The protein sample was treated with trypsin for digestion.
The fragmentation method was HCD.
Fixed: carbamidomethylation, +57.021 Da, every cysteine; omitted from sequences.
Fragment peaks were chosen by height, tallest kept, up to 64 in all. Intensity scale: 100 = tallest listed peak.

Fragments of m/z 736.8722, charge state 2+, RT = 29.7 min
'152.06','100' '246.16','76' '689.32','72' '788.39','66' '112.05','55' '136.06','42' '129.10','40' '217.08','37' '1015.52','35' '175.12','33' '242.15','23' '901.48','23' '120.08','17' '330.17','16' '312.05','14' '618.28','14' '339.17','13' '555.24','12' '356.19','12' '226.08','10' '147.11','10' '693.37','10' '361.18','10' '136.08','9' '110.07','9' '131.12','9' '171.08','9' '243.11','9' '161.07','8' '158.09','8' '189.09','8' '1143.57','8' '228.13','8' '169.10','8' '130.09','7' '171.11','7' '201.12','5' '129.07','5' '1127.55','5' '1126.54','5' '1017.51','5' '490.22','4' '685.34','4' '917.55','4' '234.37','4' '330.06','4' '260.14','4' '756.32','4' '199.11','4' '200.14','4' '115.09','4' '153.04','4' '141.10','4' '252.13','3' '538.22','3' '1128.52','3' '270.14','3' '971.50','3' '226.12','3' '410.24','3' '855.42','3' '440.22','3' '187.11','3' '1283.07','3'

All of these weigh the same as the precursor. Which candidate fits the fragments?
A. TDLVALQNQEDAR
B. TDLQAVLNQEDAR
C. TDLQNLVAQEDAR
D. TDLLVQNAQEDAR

Candidate C. Matched b and y fragment ions: 8 for A, 9 for B, 13 for C and 9 for D.

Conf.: 0.99
Matched peaks: 246.16 is y2 | 689.32 is y6 | 788.39 is y7 | 217.08 is b2 | 1015.52 is y9 | 175.12 is y1 | 242.15 is int. LQ | 901.48 is y8 | 330.17 is b3 | 618.28 is y5 | 555.24 is b5-NH3 | 356.19 is int. LQN | 361.18 is y3 | 243.11 is int. QN | 158.09 is y1-NH3 | 189.09 is a2 | 1143.57 is y10 | 228.13 is int. NL | 171.11 is int. VA | 1127.55 is y10-NH3 M+1 | 1126.54 is y10-NH3 | 490.22 is y4 | 685.34 is b6 | 200.14 is int. NL-CO | 440.22 is b4-H2O